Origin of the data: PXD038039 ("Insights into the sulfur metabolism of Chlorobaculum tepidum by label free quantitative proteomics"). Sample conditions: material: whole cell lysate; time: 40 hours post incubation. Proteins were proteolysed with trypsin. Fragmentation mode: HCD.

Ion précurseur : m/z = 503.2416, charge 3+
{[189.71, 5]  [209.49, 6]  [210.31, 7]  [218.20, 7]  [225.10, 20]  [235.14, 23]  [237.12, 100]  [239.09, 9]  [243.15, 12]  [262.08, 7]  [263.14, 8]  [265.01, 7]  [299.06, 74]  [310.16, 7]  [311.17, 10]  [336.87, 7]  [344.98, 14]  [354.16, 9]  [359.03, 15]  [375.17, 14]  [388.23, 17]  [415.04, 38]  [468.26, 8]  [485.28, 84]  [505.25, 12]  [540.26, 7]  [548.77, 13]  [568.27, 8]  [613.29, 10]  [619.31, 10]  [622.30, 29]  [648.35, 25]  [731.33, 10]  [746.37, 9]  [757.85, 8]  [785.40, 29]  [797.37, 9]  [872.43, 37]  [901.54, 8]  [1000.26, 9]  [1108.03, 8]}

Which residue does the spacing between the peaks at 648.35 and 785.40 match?
Gap 137.05: histidine (H), residue mass 137.06.

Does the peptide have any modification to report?
None to report.

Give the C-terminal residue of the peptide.
Arginine [R].

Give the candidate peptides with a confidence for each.
TYFSHSHYPGGVR
Estimated probability: 99%

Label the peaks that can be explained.
internal-SH (225.10); a2 (237.12); y5^2 (243.15); internal-PGGV (311.17); internal-YPGG (375.17); y4 (388.23); y5-NH3 (468.26); y5 (485.28); y9^2 (505.25); y10-NH3^2 (540.26); y10^2 (548.77); y11^2 (622.30); y6 (648.35); y7 (785.40); y8 (872.43)

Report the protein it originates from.
Large ribosomal subunit protein uL13 (rplM, Q8KBK4), residues 79 to 91.

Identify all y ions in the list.
y4, y5, y6, y7, y8, y9, y10 and y11.

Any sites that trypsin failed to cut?
It has none.